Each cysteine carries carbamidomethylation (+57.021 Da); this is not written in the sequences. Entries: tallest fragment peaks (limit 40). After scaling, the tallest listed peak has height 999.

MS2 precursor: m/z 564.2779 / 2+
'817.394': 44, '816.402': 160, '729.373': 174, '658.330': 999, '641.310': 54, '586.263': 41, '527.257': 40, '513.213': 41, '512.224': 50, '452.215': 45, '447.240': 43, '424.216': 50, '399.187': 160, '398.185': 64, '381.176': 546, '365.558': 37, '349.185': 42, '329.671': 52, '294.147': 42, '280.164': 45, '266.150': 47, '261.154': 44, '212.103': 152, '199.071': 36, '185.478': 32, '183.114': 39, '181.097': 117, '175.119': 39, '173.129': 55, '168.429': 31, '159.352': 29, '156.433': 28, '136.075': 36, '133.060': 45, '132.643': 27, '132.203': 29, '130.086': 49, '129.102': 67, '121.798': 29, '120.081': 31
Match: [Gln->pyro-Glu]-QSLSAPNWNK - 0.99
Calculated mass: 1126.5407 Da; Explained intensity: 74%; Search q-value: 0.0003; Order not fixed by the main ion series: Q1-S2, P6-N7, N9-K10
Interpreted peaks:
'817.394': 44 "?", '816.402': 160 "y7", '729.373': 174 "y6", '658.330': 999 "y5", '641.310': 54 "y5-NH3", '586.263': 41 "?", '527.257': 40 "?", '513.213': 41 "?", '512.224': 50 "internal-PNWN", '452.215': 45 "b5-H2O", '447.240': 43 "y3", '424.216': 50 "?", '399.187': 160 "b4", '398.185': 64 "internal-PNW", '381.176': 546 "b4-H2O", '365.558': 37 "?", '349.185': 42 "?", '329.671': 52 "y5 2+", '294.147': 42 "b3-H2O", '280.164': 45 "?", '266.150': 47 "?", '261.154': 44 "y2", '212.103': 152 "internal-PN", '199.071': 36 "b2", '185.478': 32 "?", '183.114': 39 "?", '181.097': 117 "?", '175.119': 39 "?", '173.129': 55 "?", '168.429': 31 "?", '159.352': 29 "?", '156.433': 28 "?", '136.075': 36 "?", '133.060': 45 "?", '132.643': 27 "?", '132.203': 29 "?", '130.086': 49 "y1-NH3", '129.102': 67 "y1-H2O", '121.798': 29 "?", '120.081': 31 "?"

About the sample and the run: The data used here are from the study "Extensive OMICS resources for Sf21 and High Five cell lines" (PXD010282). Species listed for the study: Spodoptera frugiperda and Trichoplusia ni. Sample conditions: strain: High Five; material: cells; extract: tryptic peptides, high pH reversed-phase prefractionated; method: MaxQuant Andromeda peak list, HCD FTMS. For digestion, trypsin was used. Fragment m/z values are singly charged equivalents where a charge could be assigned, and as recorded otherwise.